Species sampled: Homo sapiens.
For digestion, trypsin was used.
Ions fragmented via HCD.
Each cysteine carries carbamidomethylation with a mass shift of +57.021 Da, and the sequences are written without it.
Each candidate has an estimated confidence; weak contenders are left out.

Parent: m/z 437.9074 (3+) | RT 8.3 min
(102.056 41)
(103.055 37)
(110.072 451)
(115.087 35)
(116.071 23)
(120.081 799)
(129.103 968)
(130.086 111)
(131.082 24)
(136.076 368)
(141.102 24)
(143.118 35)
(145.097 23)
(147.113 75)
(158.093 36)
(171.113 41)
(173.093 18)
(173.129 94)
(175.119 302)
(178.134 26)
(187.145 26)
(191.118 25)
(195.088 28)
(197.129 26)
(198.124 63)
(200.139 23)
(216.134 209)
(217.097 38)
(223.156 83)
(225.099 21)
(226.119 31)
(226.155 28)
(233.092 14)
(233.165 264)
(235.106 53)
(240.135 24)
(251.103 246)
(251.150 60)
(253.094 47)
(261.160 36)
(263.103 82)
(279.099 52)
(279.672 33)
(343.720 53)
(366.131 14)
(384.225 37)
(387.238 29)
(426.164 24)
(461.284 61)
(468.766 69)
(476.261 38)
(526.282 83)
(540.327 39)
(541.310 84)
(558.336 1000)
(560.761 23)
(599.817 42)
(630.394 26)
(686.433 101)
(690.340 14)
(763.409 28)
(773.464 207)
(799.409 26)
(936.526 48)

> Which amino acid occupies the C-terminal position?
Arginine [R].

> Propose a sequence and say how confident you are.
LFDYSKPSAKR - very high

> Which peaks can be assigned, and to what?
175.12 -> y1, 461.28 -> y4, 558.34 -> y5, 279.67 -> y5++, 686.43 -> y6, 343.72 -> y6++, 773.46 -> y7, 387.24 -> y7++, 936.53 -> y8, 468.77 -> y8++, 526.28 -> y9++, 599.82 -> y10++, 261.16 -> b2, 158.09 -> y1-NH3, 540.33 -> y5-H2O, 541.31 -> y5-NH3, 233.17 -> a2, 198.12 -> internal-SK-H2O, 200.14 -> internal-AK, 216.13 -> internal-SK, 226.16 -> internal-KP, 233.09 -> internal-YS-H2O, 251.10 -> internal-YS, 263.10 -> internal-FD, 279.10 -> internal-DY, 366.13 -> internal-DYS, 384.23 -> internal-KPSA, 426.16 -> internal-FDY, 120.08 -> imm F, 136.08 -> imm Y

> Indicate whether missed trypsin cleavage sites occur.
1, located after K10.

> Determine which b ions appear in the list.
b2.

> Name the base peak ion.
m/z 558.336, ion y5, the last 5 residues (PSAKR), charge 1+.